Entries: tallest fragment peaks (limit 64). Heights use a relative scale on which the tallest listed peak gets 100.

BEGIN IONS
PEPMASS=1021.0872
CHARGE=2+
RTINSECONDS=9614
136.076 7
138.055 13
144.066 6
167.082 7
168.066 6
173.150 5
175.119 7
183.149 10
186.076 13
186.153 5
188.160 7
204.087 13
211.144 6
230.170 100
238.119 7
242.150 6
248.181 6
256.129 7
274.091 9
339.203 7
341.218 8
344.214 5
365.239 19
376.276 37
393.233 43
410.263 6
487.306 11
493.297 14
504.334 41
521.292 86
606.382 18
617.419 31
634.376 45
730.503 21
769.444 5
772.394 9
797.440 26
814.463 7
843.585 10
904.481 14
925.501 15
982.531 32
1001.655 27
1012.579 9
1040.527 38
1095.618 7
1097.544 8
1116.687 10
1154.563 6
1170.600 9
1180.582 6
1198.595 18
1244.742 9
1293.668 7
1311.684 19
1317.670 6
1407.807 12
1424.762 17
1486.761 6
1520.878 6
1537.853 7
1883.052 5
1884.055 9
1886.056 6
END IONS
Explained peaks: y1 +K(+229.16) (376.28), y2 +Q (504.33), y3 +I (617.42), y4 +L (730.50), y5 +L (843.59), y7 +GT (1001.66), y8 +D (1116.69), y9 +Q (1244.74), y10 +Y (1407.81), y11 +I (1520.88), b1 +(+229.16)-Y (393.23), b2 +Q (521.29), b3 +I (634.38), b4 +Y (797.44), b5 +Q (925.50), b6 +D (1040.53), b7 +G (1097.54), b8 +T (1198.60), b9 +L (1311.68), b10 +L (1424.76), b11 +I (1537.85), y2-NH3 (487.31), b8-H2O (1180.58), b9-H2O (1293.67), a1 (365.24), a2 (493.30), a3 (606.38), a4 (769.44), a8 (1170.60), parent-NH3^2 (1012.58), int QI (242.15), imm(Y) (136.08), cleaved tag (230.17)
Candidate: (+229.16)-YQIYQDGTLLIQK(+229.16)
Probability: 0.99
Modified residues: a TMT 6/10/11-plex tag on the N-terminus and a TMT 6/10/11-plex tag on K13
Chemical formula: C89[13C]8H155N19[15N]2O26
Mass error: -3.1 ppm
Cleavages seen: 12 of 12
Source protein: Matrix-remodeling-associated protein 5 (MXRA5, Q9NR99)
Location: 2395-2407
Taxon: Homo sapiens
Neutral mass: 2040.160 Da
Order taken from the database: none

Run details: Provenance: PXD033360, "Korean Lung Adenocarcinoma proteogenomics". The sample was sourced from Homo sapiens. Sample conditions: material: lung tissue; clinical group: never-smoker lung adenocarcinoma without EGFR or ALK alteration; extract: tryptic peptides, high-pH reversed-phase fraction, global proteome; fraction: 11. Proteins were subjected to digestion with trypsin. Precursors were fragmented using HCD; instrument: Q Exactive.